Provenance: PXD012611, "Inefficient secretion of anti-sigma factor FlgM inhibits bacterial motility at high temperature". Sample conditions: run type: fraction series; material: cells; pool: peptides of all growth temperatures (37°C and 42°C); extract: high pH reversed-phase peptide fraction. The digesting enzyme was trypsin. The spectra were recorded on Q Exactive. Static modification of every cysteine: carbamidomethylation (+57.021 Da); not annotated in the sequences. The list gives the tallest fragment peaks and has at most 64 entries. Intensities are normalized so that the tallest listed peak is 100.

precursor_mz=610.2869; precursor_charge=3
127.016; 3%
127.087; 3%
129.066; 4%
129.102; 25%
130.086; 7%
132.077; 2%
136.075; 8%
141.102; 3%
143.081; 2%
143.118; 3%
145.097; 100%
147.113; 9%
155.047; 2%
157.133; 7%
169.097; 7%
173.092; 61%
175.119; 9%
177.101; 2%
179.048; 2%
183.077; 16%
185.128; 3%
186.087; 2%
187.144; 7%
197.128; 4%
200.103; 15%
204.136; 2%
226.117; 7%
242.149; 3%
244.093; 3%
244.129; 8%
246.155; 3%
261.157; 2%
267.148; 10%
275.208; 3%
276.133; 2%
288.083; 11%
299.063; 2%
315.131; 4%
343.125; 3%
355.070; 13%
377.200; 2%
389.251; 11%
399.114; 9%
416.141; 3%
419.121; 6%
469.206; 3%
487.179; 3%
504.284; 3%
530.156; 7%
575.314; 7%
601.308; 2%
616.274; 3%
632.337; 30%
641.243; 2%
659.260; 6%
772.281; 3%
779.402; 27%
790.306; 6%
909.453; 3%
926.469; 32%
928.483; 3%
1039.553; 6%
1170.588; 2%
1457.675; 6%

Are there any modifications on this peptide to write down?
No, none to report.

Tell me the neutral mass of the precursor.
Neutral mass: 1827.839 Da; formula: (m/z − 1.00728) × 3.

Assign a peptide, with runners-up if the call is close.
TAAQDGDMIFFGADNKK [0.99]

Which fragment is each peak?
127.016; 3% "unassigned"
127.087; 3% "unassigned"
129.066; 4% "GA internal"
129.102; 25% "y1-H2O"
130.086; 7% "y1-NH3"
132.077; 2% "unassigned"
136.075; 8% "unassigned"
141.102; 3% "unassigned"
143.081; 2% "AA internal"
143.118; 3% "unassigned"
145.097; 100% "a2"
147.113; 9% "y1"
155.047; 2% "unassigned"
157.133; 7% "unassigned"
169.097; 7% "unassigned"
173.092; 61% "b2"
175.119; 9% "unassigned"
177.101; 2% "unassigned"
179.048; 2% "unassigned"
183.077; 16% "unassigned"
185.128; 3% "unassigned"
186.087; 2% "unassigned"
187.144; 7% "unassigned"
197.128; 4% "unassigned"
200.103; 15% "AQ internal"
204.136; 2% "unassigned"
226.117; 7% "b3-H2O"
242.149; 3% "unassigned"
244.093; 3% "QD internal"
244.129; 8% "b3"
246.155; 3% "unassigned"
261.157; 2% "unassigned"
267.148; 10% "unassigned"
275.208; 3% "y2"
276.133; 2% "FGA internal"
288.083; 11% "DGD internal"
299.063; 2% "unassigned"
315.131; 4% "AQD internal"
343.125; 3% "unassigned"
355.070; 13% "unassigned"
377.200; 2% "unassigned"
389.251; 11% "y3"
399.114; 9% "unassigned"
416.141; 3% "QDGD internal"
419.121; 6% "DGDM internal"
469.206; 3% "b5-H2O"
487.179; 3% "unassigned"
504.284; 3% "y4"
530.156; 7% "unassigned"
575.314; 7% "y5"
601.308; 2% "unassigned"
616.274; 3% "unassigned"
632.337; 30% "y6"
641.243; 2% "b7-H2O"
659.260; 6% "b7"
772.281; 3% "b8-H2O"
779.402; 27% "y7"
790.306; 6% "b8"
909.453; 3% "y8-NH3"
926.469; 32% "y8"
928.483; 3% "unassigned"
1039.553; 6% "y9"
1170.588; 2% "y10"
1457.675; 6% "y13"